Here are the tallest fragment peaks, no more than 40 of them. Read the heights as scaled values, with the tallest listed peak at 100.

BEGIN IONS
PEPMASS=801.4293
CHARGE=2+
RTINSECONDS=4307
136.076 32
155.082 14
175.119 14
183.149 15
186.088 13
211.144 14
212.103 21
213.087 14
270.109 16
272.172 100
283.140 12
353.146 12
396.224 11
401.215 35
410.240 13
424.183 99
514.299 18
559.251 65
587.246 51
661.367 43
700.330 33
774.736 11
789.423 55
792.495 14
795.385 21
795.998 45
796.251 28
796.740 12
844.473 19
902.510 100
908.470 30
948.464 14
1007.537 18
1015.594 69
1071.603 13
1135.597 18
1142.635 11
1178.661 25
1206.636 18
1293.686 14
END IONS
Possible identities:
* ANPLAQVLSAAM[Oxidation]MLR [uncertain]
* ANPLAQVLSAAMM[Oxidation]LR [uncertain]
Localization is not certain.
Observed mass: 1600.844 Da
Assignments for the first candidate: y8 (908.47); y7 (795.39); y8-CH4SO (844.47); y9 (1007.54); y10 (1135.60); y11 (1206.64); y1 (175.12); b2 (186.09); y10-CH4SO (1071.60); b3 (283.14); y11-CH4SO (1142.64); b4 (396.22)

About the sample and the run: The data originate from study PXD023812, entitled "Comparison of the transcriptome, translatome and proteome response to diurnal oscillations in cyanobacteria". Origin (species): Synechocystis sp. PCC 6803 substr. GT-I. Recorded for this sample: strain: PCC 6803 substrain GT-I; material: cells; medium: BG-11; setting: turbidostat photobioreactor, artificial day-night light regime, 7% CO2. Proteolysis: trypsin. Precursors were fragmented using HCD; instrument: Q Exactive HF.